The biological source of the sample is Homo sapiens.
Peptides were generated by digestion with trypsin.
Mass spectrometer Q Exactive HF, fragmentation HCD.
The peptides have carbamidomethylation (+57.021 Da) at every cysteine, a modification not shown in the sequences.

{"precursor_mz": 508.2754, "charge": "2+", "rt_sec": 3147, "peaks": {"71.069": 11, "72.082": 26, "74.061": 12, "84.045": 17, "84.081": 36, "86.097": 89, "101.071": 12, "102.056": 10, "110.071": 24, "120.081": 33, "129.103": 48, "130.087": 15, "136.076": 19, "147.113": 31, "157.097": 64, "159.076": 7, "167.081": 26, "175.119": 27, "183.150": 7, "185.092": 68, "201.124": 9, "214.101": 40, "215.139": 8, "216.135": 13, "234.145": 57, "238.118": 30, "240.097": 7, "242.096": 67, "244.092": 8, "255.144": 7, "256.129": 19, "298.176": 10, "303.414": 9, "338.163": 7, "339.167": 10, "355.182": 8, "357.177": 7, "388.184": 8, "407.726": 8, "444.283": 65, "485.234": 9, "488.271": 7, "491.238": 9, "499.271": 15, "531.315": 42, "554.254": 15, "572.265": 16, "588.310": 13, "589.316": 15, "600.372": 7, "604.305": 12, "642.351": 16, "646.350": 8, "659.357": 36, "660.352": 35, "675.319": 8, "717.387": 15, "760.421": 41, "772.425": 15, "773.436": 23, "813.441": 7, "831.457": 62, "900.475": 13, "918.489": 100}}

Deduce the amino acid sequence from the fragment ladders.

Precursor m/z 508.2754, charge 2+, neutral mass 1014.536 Da.

The y ladder begins at 19.018 (water plus a proton) and is read from the C-terminus:
y1 147.113: +128.095 = K
y2 234.145: +87.032 = S
y4 444.283: +210.138 = possibly L/I + P (order not shown)
y5 531.315: +87.032 = S
y7 760.421: +229.106 = possibly Q + T (order not shown)
y8 831.457: +71.036 = A
y9 918.489: +87.032 = S
Difference between MH+ and the last y ion: 97.05 = P

b series, read from the N-terminus, starting from a proton (1.007):
b2 185.092: +184.085 = possibly P + S (order not shown)
b3 256.129: +71.037 = A
b4 357.177: +101.048 = T
b5 485.234: +128.057 = Q
b6 572.265: +87.031 = S

That gives PSATQS[210.138 Da]SK; these steps do not settle the rest.

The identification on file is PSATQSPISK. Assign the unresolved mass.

210.138: PI, 210.137 by calculation
The peptide's calculated mass is 1014.535 Da.

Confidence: 99%
Labelled peaks:
  74.061 imm. T
  84.045 imm. Q-NH3
  84.081 imm. K-NH3
  86.097 imm. L/I
  101.071 imm. Q
  129.103 y1-H2O
  130.087 y1-NH3
  147.113 y1
  157.097 a2
  159.076 internal-SA
  167.081 b2-H2O
  185.092 b2
  201.124 internal-IS
  216.135 y2-H2O
  234.145 y2
  238.118 b3-H2O
  256.129 b3
  298.176 internal-SPI
  339.167 b4-H2O
  357.177 b4
  388.184 internal-SATQ
  444.283 y4
  485.234 b5
  499.271 precursor-H2O++
  531.315 y5
  554.254 b6-H2O
  572.265 b6
  642.351 y6-NH3
  760.421 y7
  813.441 y8-H2O
  831.457 y8
  900.475 y9-H2O
  918.489 y9